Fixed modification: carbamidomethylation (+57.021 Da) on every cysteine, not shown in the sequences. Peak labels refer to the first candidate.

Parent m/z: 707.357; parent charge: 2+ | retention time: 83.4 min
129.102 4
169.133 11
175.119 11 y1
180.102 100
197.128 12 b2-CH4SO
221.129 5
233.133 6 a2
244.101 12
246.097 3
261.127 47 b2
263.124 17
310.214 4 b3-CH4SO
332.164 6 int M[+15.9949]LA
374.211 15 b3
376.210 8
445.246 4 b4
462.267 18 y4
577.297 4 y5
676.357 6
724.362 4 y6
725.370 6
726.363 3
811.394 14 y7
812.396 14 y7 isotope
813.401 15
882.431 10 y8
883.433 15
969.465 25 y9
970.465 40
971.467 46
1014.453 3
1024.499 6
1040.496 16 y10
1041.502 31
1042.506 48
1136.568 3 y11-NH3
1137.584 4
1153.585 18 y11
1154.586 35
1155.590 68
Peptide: IM[+15.9949]LASASFDSTVR (confidence 50%); alternatively LM[+15.9949]LASASFDSTVR (confidence 50%)
Neutral mass: 1412.699 Da

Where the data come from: For digestion, trypsin was used. The technique used to fragment the peptides was HCD.